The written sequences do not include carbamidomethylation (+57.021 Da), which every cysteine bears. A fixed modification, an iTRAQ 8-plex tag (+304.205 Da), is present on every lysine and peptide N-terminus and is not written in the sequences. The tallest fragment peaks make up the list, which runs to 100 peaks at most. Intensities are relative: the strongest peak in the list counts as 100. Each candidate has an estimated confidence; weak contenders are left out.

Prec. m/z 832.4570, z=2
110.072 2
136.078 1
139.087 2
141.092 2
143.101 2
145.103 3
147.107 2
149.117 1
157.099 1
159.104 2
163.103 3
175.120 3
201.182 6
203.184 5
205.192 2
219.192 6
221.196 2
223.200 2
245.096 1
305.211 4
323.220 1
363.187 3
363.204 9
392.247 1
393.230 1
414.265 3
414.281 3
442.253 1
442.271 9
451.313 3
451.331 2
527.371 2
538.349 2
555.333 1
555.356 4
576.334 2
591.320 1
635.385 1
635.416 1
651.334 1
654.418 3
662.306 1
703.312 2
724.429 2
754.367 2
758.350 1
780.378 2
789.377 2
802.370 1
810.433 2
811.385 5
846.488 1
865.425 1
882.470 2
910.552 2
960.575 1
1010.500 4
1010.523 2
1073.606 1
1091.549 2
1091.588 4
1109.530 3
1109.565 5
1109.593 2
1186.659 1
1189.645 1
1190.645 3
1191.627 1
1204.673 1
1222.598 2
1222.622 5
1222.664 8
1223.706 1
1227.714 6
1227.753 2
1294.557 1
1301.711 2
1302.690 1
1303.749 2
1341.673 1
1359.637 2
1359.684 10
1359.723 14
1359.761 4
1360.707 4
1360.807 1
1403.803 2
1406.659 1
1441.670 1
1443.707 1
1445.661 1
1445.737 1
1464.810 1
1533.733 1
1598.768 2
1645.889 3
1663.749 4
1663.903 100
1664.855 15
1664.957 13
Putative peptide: HLVQQYLDSTR
Conf.: 0.99
Modifications: only the fixed ones
Theoretical neutral mass: 1662.8996 Da
Precursor mass error: -0.1 ppm
Matched intensity: 43%
Residues the ladder does not order: L7-D8, S9-T10
Matched peaks:
110.072  Imm-H
136.078  Imm-Y
175.120  y1+
305.211  tag ion
363.204  y3+
414.281  a1+
442.271  b1+
527.371  a2+
555.356  b2+
591.320  y5+
654.418  b3+
754.367  y6+
910.552  b5+
1010.500  y8+
1073.606  b6+
1091.549  y9-H2O+
1109.565  y9+
1222.622  y10+
1301.711  b8+
1663.903  prec+

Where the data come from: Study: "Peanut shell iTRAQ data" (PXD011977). Sample species: Arachis hypogaea. The sample: run type: fraction series; material: shell; extract: high-pH reversed-phase peptide fraction; itraq channels: mixed treatment conditions. Digestion: trypsin. The mass spectrometer was TripleTOF 5600.